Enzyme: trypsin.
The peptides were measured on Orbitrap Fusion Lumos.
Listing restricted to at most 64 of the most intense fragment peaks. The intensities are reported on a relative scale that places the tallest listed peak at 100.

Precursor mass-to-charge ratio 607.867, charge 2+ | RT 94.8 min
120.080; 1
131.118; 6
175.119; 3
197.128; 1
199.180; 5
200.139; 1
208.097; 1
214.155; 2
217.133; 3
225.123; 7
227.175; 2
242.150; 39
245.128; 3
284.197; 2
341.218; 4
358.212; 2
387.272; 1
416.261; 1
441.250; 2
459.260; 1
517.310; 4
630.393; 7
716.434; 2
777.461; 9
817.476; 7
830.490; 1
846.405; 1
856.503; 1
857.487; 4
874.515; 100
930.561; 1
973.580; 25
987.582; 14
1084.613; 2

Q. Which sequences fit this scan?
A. LQVPFLTLQR
Chance of being right: 99%
Competing matches: none

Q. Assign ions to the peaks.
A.
175.119,y1
416.261,y3
517.310,y4
630.393,y5
777.461,y6
874.515,y7
973.580,y8
242.150,b2
341.218,b3
856.503,y7-H2O
857.487,y7-NH3
1084.613,y9-NH3
225.123,b2-NH3
214.155,a2
197.128,int. VP
217.133,int. PF-CO
245.128,int. PF
358.212,int. PFL
459.260,int. PFLT
120.080,immonium F
Probable co-eluting peptide: LIGITTLDVIR/2 at m/z 607.38, with b2 227.175, b3 284.197, y3 387.272, y6 716.434, y7 817.476, y8 930.561, y9 987.582